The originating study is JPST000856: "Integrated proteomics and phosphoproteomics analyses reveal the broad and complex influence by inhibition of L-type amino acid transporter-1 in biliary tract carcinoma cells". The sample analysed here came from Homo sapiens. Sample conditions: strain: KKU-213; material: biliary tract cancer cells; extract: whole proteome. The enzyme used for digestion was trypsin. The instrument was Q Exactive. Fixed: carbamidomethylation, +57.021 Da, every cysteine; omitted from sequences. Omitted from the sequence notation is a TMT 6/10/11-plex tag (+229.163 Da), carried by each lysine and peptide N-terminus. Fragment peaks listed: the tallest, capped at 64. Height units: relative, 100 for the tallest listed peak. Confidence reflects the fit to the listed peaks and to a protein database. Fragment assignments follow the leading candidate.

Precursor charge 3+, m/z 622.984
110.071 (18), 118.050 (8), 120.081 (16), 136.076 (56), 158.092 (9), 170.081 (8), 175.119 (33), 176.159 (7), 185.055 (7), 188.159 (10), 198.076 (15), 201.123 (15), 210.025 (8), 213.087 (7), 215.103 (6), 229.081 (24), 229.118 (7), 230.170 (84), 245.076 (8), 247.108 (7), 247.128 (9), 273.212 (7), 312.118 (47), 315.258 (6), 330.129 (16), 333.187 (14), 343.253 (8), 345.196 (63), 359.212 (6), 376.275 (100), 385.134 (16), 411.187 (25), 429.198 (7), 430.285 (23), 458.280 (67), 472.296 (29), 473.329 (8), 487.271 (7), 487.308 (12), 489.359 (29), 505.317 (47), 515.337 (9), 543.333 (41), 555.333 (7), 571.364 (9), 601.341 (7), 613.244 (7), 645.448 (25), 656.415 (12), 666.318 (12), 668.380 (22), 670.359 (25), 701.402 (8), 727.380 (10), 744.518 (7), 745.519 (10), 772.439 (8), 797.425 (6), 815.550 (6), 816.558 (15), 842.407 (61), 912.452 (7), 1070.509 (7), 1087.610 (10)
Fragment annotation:
- y1, 376.275
- y2, 505.317
- y3, 668.380
- y4, 797.425
- y5, 912.452
- b1, 345.196
- b2, 458.280
- b3, 555.333
- b4, 670.359
- b5, 727.380
- b6, 842.407
- b8, 1070.509
- y2-H2O, 487.308
- a2, 430.285
- DI-CO internal, 201.123
- PN[Deamidated] internal, 213.087
- DI internal, 229.118
- DE internal, 245.076
- PN[Deamidated]GD internal, 385.134
- PN[Deamidated]GDID internal, 613.244
- imm Y, 136.076
- intact tag, 230.170
Plausible peptides:
1. DLPN[Deamidated]GDIDEYEK (prob. 99%)
Modified residues: deamidation on N4; Calculated mass: 1865.9300 Da; Species: Homo sapiens; Observed mass: 1865.930 Da; Order not shown by the fragments: none